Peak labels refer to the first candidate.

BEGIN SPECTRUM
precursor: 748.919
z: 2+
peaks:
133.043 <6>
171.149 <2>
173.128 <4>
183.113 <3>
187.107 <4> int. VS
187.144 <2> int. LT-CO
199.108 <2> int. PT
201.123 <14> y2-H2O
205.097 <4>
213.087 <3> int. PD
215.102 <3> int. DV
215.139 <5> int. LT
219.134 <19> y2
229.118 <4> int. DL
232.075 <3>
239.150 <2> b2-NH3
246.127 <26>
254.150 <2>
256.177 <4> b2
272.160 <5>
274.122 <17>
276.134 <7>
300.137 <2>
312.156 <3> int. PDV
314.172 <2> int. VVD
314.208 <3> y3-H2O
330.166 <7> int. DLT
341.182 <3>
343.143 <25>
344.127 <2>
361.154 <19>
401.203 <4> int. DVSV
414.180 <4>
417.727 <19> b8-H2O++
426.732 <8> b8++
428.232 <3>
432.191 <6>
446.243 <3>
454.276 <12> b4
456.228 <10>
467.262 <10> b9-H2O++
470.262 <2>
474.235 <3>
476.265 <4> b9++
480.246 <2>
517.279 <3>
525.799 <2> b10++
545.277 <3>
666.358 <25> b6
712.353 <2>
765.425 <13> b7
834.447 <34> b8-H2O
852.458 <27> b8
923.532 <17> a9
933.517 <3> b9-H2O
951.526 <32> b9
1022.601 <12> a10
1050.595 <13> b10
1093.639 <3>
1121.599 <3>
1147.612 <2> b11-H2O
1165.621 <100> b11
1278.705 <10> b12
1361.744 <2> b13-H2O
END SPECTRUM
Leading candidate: RVPTPDVSVVDLTV (99%)
Modified residues: none | Monoisotopic mass: 1495.8246 Da | Explained intensity: 71% | Cleavages seen: 9 of 13

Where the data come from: The sample was prepared from Caenorhabditis elegans. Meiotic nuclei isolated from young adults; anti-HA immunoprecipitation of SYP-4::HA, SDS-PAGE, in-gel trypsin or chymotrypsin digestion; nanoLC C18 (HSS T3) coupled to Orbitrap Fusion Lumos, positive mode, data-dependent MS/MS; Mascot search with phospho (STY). Cleavage enzyme: chymotrypsin.